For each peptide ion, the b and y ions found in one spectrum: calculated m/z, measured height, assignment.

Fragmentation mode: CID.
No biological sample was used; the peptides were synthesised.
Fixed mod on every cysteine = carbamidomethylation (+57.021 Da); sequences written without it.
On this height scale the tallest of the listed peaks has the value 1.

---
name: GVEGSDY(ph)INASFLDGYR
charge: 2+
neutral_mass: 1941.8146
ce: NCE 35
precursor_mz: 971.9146
x: [857.415,1042.495,770.383,1155.579,928.452,893.870,623.315,395.204,1086.414,510.231,901.334,829.348,1548.625,1015.377,1398.609,1173.446,1513.636,788.250,1320.514,1433.599,800.838,1768.710,1600.668,1657.689,943.404,545.220,757.322,338.182,430.193,343.161,1605.647]
abundance: [1.00,0.84,0.59,0.44,0.42,0.41,0.40,0.37,0.33,0.31,0.31,0.18,0.16,0.15,0.15,0.14,0.12,0.11,0.11,0.11,0.07,0.07,0.05,0.05,0.04,0.03,0.03,0.02,0.02,0.01,0.01]
annotation: ["y7","y9","y6","y10","y8","y15^2","y5","y3","b10","y4","b8","y14^2","b14","b9","y11","b11","y12","b7","b12","b13","y13^2","b16","y13","y14","y16^2","b6","y12^2","y2","b5","b4","b15"]

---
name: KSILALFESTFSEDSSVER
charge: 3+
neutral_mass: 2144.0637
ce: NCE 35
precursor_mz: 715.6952
x: [908.396,692.321,784.896,828.412,821.364,662.861,985.983,577.294,490.262,921.462,626.424,1055.464,528.236,760.331,1090.614,773.492,871.928,304.162,403.230,513.340,902.535,619.345,578.759,686.797,727.382,816.873,989.567,1237.683,454.701,545.811,442.302,622.276,852.392,451.771,495.287,965.476,1008.992,1156.512,329.218,1243.544,346.664,411.185,1324.715]
abundance: [1.00,0.69,0.47,0.46,0.45,0.36,0.35,0.31,0.29,0.28,0.27,0.24,0.23,0.20,0.19,0.16,0.16,0.14,0.14,0.14,0.14,0.13,0.12,0.11,0.11,0.10,0.10,0.10,0.08,0.08,0.07,0.07,0.05,0.04,0.04,0.04,0.04,0.04,0.02,0.02,0.01,0.01,0.01]
annotation: ["y8","y6","b14^2","b15^2","y7","b12^2","b18^2","y5","y4","b17^2","b6","y9","y9^2","y13^2","b10","b7","b16^2","y2","y3","b5","b8","b11^2","y10^2","y12^2","b13^2","y14^2","b9","b11","y8^2","b10^2","b4","y11^2","y15^2","b8^2","b9^2","y17^2","y18^2","y10","b3","y11","y6^2","y7^2","b12"]

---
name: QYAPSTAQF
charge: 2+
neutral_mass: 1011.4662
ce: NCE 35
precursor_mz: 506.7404
x: [847.394,166.086,719.336,294.145,650.314,363.166,648.299,466.230,365.182,292.129,460.219,547.251,553.262,721.352]
abundance: [1.00,0.60,0.51,0.48,0.48,0.37,0.31,0.16,0.15,0.10,0.10,0.07,0.04,0.04]
annotation: ["b8","y1","b7","y2","y6","b3","b6","y4","y3","b2","b4","b5","y5","y7"]

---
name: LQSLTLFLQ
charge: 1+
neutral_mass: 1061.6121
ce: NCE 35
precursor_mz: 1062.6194
x: [916.550,803.466,656.398,543.314,621.361,520.313,821.477,407.229,329.182]
abundance: [1.00,0.42,0.26,0.14,0.07,0.05,0.05,0.02,0.01]
annotation: ["b8","b7","b6","b5","y5","y4","y7","y3","b3"]

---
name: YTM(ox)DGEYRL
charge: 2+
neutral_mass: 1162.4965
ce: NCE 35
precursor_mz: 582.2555
x: [450.200,752.357,899.393,500.724,451.266,516.708,637.330,265.118,527.181,412.154,288.203,713.245,1000.440,876.308]
abundance: [1.00,1.00,0.68,0.50,0.47,0.36,0.30,0.17,0.16,0.13,0.11,0.07,0.07,0.04]
annotation: ["y7^2","y6","y7","y8^2","y3","b8^2","y5","b2","b4","b3","y2","b6","y8","b7"]

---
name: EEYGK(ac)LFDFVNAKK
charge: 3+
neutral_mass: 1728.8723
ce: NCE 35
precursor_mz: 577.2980
x: [541.306,654.869,736.401,484.764,626.358,411.229,353.716,460.288,479.177,559.356]
abundance: [1.00,0.85,0.57,0.25,0.09,0.07,0.03,0.01,0.01,0.01]
annotation: ["y9^2","y11^2","y12^2","y8^2","y10^2","y7^2","y6^2","y4","b4","y5"]

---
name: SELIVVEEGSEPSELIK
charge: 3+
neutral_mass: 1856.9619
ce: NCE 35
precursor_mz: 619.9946
x: [821.451,708.367,764.909,330.166,443.250,217.082,542.318,658.833,641.387,686.408,609.298,770.429,502.324,544.777,959.504,343.708,589.356,815.451,899.472]
abundance: [1.00,0.47,0.41,0.29,0.29,0.27,0.26,0.16,0.15,0.15,0.13,0.05,0.04,0.04,0.04,0.02,0.02,0.02,0.02]
annotation: ["y15^2","y13^2","y14^2","b3","b4","b2","b5","y12^2","b6","y6","y11^2","b7","y4","y10^2","y9","y6^2","y5","y7","b8"]